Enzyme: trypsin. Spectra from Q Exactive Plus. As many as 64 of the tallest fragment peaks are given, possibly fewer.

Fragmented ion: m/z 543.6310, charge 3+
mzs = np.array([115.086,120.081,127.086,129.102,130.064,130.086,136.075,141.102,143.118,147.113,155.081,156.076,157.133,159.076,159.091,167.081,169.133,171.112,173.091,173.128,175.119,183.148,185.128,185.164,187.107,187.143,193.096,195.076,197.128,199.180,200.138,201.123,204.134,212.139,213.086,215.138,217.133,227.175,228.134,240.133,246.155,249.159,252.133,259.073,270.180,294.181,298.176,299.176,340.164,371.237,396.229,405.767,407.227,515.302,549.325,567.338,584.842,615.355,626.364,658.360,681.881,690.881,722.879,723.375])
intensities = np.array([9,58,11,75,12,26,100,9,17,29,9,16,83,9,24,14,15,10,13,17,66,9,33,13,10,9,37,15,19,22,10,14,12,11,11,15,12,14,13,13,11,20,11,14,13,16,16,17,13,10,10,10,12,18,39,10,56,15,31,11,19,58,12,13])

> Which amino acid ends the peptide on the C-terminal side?
The residue is arginine (R).

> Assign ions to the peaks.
{"175.119": "y1 +R", "371.237": "y3 +PV", "405.767": "y7 2+", "549.325": "y10 2+ +GTE", "584.842": "y11 2+ +A", "658.360": "y12 2+ +M(ox)", "722.879": "y13 2+ +E", "185.128": "b2 +AI", "567.338": "y5-NH3", "626.364": "y12-CH4SO 2+", "690.881": "y13-CH4SO 2+", "157.133": "a2", "723.375": "y13 2+ 13C"}

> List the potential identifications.
AIEM(ox)AGTEILGRPVR [99%]

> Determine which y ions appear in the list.
y1, y3, y7, y10, y11, y12 and y13.

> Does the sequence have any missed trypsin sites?
No.

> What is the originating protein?
RRM domain-containing protein (PTTT1_LOCUS30152, A0A8J9X591), residues 77 to 91.

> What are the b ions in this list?
b2.